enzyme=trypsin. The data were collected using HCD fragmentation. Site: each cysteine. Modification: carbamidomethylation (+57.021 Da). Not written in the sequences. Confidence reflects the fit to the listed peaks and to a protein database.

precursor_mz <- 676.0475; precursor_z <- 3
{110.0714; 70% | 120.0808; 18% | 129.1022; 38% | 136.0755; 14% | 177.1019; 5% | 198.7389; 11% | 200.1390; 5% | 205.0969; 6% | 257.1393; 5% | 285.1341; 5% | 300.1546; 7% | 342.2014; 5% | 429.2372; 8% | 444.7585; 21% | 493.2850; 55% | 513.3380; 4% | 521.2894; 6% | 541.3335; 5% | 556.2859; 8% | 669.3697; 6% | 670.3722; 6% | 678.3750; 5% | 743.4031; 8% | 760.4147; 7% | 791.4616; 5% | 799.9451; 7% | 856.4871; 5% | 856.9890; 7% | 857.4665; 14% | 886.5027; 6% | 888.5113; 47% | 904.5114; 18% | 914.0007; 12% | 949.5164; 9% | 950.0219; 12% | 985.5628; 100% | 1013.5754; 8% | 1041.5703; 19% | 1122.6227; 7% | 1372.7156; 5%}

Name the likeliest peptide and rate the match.
  KADLILSYHPPIFRPMK (99%)

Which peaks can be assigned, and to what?
immonium H at 110.0714, immonium F at 120.0808, y1-18 at 129.1022, immonium Y at 136.0755, b2 at 200.1390, int. ADL at 300.1546, int. DLI at 342.2014, y7(2+) at 444.7585, y8(2+) at 493.2850, a5 at 513.3380, b9(2+) at 521.2894, b5 at 541.3335, parent-17(3+) at 670.3722, y5 at 678.3750, y12(2+) at 743.4031, y6 at 791.4616, y13(2+) at 799.9451, y14(2+) at 856.4871, y14(2+) isotope at 856.9890, b8-18 at 886.5027, y7 at 888.5113, b8 at 904.5114, y15(2+) at 914.0007, y16(2+) at 949.5164, y16(2+) isotope at 950.0219, y8 at 985.5628, a9 at 1013.5754, b9 at 1041.5703, y9 at 1122.6227, y11 at 1372.7156

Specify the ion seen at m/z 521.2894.
The peak at m/z 521.2894 is b9(2+): the first 9 residues (KADLILSYH), charge 2+.